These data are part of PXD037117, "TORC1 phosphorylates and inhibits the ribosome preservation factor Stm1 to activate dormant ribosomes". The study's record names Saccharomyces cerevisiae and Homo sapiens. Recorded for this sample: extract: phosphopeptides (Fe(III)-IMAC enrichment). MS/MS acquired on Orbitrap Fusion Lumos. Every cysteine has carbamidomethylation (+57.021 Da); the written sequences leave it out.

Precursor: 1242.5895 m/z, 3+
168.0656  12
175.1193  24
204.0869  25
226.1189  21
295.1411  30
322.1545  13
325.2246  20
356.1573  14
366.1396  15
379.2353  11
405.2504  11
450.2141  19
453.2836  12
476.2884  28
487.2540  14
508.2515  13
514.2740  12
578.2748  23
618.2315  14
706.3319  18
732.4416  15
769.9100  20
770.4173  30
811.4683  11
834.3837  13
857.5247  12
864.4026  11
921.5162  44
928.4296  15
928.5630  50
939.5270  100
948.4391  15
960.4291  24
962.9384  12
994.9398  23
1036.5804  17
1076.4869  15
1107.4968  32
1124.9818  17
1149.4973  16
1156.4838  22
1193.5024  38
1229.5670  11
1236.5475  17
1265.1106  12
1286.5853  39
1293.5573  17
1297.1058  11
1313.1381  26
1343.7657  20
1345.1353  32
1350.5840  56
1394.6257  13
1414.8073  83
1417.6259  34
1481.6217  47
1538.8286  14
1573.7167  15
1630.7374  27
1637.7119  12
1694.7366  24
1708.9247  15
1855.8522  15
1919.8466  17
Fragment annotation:
* 175.1193 = y1+ +R
* 322.1545 = y2+ +M[Oxidation]
* 450.2141 = y3+ +Q
* 578.2748 = y4+ +Q
* 706.3319 = y5+ +Q
* 834.3837 = y6+ +Q
* 948.4391 = y7+ +N
* 1236.5475 = y10+ +SNS
* 1293.5573 = y11+ +G
* 1350.5840 = y12+ +G
* 1481.6217 = y13+ +M
* 1637.7119 = y15+ +GV
* 1694.7366 = y16+ +G
* 1919.8466 = y18+ +PQ
* 960.4291 = y18++
* 1156.4838 = y21++ +PQS[Phospho]
* 487.2540 = b5+
* 811.4683 = b8+ +PVK
* 939.5270 = b9+ +Q
* 1036.5804 = b10+ +P
* 1343.7657 = b13+ +PPL
* 1414.8073 = b14+ +A
* 514.2740 = y4-CH4SO+
* 1229.5670 = y11-CH4SO+
* 1286.5853 = y12-CH4SO+
* 1417.6259 = y13-CH4SO+
* 1573.7167 = y15-CH4SO+
* 1630.7374 = y16-CH4SO+
* 1855.8522 = y18-CH4SO+
* 928.4296 = y18-CH4SO++
* 994.9398 = y19-H3PO4++
* 1107.4968 = y21-H3PO4++
* 1345.1353 = y26-H3PO4++
* 921.5162 = b9-H2O+
* 226.1189 = internal-QP
* 325.2246 = internal-PVK
* 379.2353 = internal-PPLA
* 405.2504 = internal-PPPL
* 453.2836 = internal-PVKQ
* 476.2884 = internal-PPPLA
* 618.2315 = internal-PQS[Phospho]PQ
Candidate sequences:
1. ISQSAPVKQPPPLAPQS[Phospho]PQGGVMGGSNSNQQQQM[Oxidation]R - confident
Modifications: phosphorylation on S17 and oxidation on M34
Molecular formula: C151H250N49O55PS2
Precursor error: +0.4 ppm
Intensity explained: 70%
Order taken from the database: I1-A5, P6-K8, P11-L13, P15-S17, P18-Q19, G21-V22, S26-S28